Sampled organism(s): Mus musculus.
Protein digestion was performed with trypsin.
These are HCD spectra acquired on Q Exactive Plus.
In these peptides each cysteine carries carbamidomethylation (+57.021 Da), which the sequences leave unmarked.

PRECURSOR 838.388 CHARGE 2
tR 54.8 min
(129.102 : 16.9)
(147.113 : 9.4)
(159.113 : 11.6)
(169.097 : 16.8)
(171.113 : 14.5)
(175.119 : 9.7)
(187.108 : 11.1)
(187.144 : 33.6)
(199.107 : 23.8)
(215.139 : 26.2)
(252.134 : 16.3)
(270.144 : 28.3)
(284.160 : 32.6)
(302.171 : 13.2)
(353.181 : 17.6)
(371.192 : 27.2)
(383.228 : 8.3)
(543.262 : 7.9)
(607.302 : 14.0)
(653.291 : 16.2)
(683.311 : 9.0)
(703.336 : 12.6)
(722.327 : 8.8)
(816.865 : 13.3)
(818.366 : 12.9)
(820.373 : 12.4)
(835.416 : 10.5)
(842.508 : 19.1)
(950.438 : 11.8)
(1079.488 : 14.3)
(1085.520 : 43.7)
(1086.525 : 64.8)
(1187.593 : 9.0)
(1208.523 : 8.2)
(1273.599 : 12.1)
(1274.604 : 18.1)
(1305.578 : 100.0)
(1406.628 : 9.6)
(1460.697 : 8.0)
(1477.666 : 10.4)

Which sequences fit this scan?
TPATPEEDLDETTTR
Estimated confidence: 99%

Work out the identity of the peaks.
175.119 y1+, 607.302 y5+, 722.327 y6+, 835.416 y7+, 950.438 y8+, 1079.488 y9+, 1208.523 y10+, 1305.578 y11+, 653.291 y11++, 1406.628 y12+, 1477.666 y13+, 199.107 b2+, 270.144 b3+, 371.192 b4+, 252.134 b3-H2O+, 353.181 b4-H2O+, 171.113 a2+, 169.097 internal PA
Another precursor seems to contribute: TLSVSTPAVDNNEAQK/2 at m/z 837.42, with 147.113 y1+, 215.139 b2+, 302.171 b3+, 703.336 y6+, 818.366 y7+, 1085.520 y10+, 1273.599 y12+